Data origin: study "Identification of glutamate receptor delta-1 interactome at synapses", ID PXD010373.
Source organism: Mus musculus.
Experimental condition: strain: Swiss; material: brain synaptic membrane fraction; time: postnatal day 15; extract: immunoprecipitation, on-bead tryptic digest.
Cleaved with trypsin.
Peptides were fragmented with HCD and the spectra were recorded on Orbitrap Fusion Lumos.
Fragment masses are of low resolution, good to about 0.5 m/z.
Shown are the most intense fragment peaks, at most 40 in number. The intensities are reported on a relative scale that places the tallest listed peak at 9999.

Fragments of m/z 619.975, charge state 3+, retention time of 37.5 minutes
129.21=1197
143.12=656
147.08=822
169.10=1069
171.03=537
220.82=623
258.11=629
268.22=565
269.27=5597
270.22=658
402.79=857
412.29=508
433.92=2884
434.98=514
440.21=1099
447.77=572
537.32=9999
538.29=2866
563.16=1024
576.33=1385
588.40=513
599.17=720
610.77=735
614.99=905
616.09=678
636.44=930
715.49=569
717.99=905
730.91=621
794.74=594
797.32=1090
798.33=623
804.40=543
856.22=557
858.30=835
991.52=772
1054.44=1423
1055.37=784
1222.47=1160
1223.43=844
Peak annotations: y4 at 440.21, y4^2 at 220.82, y5 +P at 537.32, y5^2 at 269.27, y6 +V at 636.44, y8 +PA at 804.40, y8^2 at 402.79, y19^2 at 858.30, b2 +AA at 143.12, b3 +D at 258.11, b5 +PG at 412.29, b13 at 1054.44, b14^2 +P at 576.33, b15 +A at 1222.47, b13 13C at 1055.37, b15 13C at 1223.43
Potential peptides:
1) AADPGPGSGAASDPAVPPPAR | 90%
Theoretical neutral mass: 1856.9017 Da
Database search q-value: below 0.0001
Taxon: Mus musculus
Neutral mass: 1856.903 Da
Order taken from the database: P4-G5, P6-D13, P18-R21